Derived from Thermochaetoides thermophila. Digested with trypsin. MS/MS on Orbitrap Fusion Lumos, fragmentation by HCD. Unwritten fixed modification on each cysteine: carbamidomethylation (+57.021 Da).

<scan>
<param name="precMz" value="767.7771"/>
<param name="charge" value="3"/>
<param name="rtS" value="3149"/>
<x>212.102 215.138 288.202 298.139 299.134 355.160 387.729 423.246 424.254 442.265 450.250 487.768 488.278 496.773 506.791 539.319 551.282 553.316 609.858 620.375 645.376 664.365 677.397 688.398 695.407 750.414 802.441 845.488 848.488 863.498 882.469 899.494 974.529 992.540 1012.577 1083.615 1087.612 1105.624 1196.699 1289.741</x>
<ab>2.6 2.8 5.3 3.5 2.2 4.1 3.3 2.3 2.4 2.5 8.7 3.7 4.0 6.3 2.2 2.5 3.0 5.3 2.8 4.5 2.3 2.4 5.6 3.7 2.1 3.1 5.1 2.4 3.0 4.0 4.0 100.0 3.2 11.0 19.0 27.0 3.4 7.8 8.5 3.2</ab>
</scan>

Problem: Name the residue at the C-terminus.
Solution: That is arginine (R).

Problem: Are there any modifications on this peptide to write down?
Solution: No, none to report.

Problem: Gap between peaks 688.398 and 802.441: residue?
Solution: The difference is 114.043, which corresponds to asparagine (N), residue mass 114.043.

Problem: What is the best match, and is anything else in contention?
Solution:
1. ELKAPVGPAELLALPNSLAELR (0.99)

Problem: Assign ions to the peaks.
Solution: 899.494: y8, 1083.615: y10, 1012.577: y9, 992.540: b10, 450.250: y8++, 1196.699: y11, 1105.624: b11, 496.773: b10++, 677.397: b7-H2O, 553.316: b11++, 288.202: y2, 802.441: y7, 620.375: b6-H2O, 355.160: int GPAE, 488.278: y4, 882.469: y8-NH3, 863.498: b9, 688.398: y6, 487.768: b10-H2O++, 298.139: int PAE, 1087.612: b11-H2O, 387.729: b8-H2O++, 974.529: b10-H2O, 1289.741: b13, 551.282: int PVGPAE, 215.138: a2, 609.858: b12++, 212.102: int PN, 442.265: b4, 539.319: b5, 845.488: b9-H2O, 424.254: b4-H2O, 423.246: b9-H2O++, 645.376: b13++, 506.791: y9++, 299.134: int PNS, 695.407: b7

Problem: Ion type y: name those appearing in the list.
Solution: y2, y4, y6, y7, y8, y9, y10 and y11.

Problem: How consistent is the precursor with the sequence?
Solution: The m/z should be 767.7774 in theory, so the error is -0.4 ppm.

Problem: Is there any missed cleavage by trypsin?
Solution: Count: 1. Location: after K3.